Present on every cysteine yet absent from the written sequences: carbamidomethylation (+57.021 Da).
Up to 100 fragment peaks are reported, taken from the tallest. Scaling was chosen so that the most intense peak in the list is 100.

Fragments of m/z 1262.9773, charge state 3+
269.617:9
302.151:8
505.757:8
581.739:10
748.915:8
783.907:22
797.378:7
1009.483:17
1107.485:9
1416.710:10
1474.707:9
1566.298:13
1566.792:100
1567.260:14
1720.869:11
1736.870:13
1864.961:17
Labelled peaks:
- y13(2+), 783.91
- y8, 1009.48
- y26(2+), 1416.71
- y29(2+), 1566.30
- y13, 1566.79
- y32(2+), 1720.87
- y17, 1864.96
Proposed peptides:
- SASTPLVGEIGPETYSGYIGAGIPLAYIFAETKEER (toss-up, 60%)
- none of these (toss-up, 40%)

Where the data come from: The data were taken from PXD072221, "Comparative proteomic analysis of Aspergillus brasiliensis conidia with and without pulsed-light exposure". Biological source: Aspergillus brasiliensis CBS 101740. Recorded for this sample: strain: CBS 101740; material: conidia; treatment: untreated control; dose: 0 J/cm2. Digested with trypsin. Instrument used: Q Exactive HF.